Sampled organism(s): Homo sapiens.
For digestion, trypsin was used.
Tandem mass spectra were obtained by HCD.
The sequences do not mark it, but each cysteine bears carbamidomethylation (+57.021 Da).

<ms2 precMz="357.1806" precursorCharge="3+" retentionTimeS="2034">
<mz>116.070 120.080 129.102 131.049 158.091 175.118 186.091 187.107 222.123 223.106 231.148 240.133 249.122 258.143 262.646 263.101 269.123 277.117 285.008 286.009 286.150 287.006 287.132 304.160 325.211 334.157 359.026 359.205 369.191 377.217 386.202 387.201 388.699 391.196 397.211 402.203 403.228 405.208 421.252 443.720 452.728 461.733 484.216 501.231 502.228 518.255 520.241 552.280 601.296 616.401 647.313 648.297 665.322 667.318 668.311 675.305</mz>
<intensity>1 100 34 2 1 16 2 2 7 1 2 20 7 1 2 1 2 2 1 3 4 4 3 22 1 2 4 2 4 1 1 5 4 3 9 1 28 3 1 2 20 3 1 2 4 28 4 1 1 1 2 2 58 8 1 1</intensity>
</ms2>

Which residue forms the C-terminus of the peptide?
R = arginine.

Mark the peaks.
F immonium: 120.080
y1-NH3: 158.091
y1: 175.118
int EK-H2O: 240.133
a2: 249.122
int EK: 258.143
int FD: 263.101
b2: 277.117
y2-H2O: 286.150
y2-NH3: 287.132
y2: 304.160
b5(2+): 334.157
a3: 377.217
y3-NH3: 386.202
b3-H2O: 387.201
y6-NH3(2+): 388.699
int KFD: 391.196
y6(2+): 397.211
y3: 403.228
b3: 405.208
y7-H2O(2+): 452.728
y7(2+): 461.733
y4-NH3: 501.231
y4: 518.255
int EKFD: 520.241
b4: 552.280
y5-H2O: 647.313
y5-NH3: 648.297
y5: 665.322

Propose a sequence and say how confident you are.
1. FEKFDVER (confidence 99%)

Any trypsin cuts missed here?
1; cleavage was missed after K3.

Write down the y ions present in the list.
y1, y2, y3, y4, y5, y6 and y7.

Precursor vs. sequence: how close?
Theoretical m/z 357.1819; mass error -3.8 ppm.